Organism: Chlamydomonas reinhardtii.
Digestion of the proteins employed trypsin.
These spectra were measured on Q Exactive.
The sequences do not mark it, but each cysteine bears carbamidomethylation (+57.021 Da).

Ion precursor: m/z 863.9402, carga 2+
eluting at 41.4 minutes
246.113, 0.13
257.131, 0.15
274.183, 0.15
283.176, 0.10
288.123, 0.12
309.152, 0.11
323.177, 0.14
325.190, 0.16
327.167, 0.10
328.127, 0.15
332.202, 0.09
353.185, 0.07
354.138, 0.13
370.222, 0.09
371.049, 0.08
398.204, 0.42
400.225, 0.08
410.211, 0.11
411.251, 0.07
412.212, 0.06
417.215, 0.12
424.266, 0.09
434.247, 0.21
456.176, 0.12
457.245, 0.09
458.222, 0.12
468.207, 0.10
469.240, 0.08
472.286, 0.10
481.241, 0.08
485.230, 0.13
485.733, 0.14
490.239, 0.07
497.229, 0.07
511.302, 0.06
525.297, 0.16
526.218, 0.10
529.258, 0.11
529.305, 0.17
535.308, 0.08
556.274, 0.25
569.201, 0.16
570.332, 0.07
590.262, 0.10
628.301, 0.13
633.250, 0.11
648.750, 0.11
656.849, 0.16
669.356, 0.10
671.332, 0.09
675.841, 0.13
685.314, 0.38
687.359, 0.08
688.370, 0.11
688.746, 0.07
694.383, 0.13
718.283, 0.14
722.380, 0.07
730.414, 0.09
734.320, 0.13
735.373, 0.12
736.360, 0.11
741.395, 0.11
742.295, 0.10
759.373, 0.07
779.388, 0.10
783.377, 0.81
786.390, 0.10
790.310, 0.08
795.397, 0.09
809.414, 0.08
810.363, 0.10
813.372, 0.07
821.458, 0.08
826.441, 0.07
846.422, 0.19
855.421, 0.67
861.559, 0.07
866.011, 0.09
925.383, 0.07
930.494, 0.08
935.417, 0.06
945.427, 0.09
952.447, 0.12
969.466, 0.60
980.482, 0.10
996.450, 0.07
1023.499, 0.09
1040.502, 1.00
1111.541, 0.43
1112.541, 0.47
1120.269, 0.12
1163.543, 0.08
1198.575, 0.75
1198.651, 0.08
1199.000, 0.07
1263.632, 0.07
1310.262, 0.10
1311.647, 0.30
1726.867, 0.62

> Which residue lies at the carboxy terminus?
The residue is arginine (R).

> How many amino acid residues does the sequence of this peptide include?
Peptide length = 17 residues.

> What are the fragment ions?
274.18 y2, 411.25 y3, 525.30 y4, 685.31 y5, 855.42 y7, 969.47 y8, 485.23 y8^2, 1040.50 y9, 1111.54 y10, 556.27 y10^2, 1198.58 y11, 1311.65 y12, 735.37 y14^2, 529.31 b6, 687.36 b8, 952.45 y8-17, 1023.50 y9-17, 327.17 b4-18, 398.20 b5-18, 669.36 b8-18, 1726.87 precursor, 485.73 y8^2 M+1, 1112.54 y10 M+1

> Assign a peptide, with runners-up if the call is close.
#1 GLSSALSAANAVCNHVR, probability 99%

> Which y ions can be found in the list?
y2, y3, y4, y5, y7, y8, y9, y10, y11, y12 and y14.

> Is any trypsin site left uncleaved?
No missed sites.

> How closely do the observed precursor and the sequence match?
With a calculated m/z of 863.9363, the error comes to +4.5 ppm.